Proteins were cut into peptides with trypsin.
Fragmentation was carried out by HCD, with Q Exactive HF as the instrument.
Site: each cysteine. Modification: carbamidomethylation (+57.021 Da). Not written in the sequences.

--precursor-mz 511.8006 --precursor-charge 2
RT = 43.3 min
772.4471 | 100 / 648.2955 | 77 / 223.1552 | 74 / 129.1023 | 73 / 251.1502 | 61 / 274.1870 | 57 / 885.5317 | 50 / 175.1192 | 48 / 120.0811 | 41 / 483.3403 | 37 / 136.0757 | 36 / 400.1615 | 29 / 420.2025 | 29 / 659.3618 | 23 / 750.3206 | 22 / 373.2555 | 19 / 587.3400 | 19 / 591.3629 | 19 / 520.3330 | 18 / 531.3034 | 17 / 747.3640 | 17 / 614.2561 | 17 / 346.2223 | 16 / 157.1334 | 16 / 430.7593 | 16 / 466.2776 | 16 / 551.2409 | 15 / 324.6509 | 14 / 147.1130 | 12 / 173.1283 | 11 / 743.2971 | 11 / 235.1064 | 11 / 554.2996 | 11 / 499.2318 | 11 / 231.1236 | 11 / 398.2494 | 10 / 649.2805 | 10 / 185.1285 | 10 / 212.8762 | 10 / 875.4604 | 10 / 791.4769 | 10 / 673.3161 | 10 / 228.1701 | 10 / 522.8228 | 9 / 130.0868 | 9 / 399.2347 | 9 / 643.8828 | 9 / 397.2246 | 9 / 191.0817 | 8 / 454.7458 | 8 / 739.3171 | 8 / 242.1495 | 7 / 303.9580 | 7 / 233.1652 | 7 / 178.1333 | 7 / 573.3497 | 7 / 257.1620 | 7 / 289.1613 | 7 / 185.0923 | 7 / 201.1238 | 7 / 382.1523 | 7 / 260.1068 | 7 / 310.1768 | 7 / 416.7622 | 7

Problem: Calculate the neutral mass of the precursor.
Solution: By the relation M = (m/z − 1.00728) × 2, M is 1021.587 Da.

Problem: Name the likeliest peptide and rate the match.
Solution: HLLQGWLR
ID confidence: 99%

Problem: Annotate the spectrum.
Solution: {"772.45": "y6", "223.16": "a2", "251.15": "b2", "885.53": "y7", "175.12": "y1", "659.36": "y5", "531.30": "y4", "346.22": "b3-H2O"}

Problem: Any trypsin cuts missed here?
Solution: None present.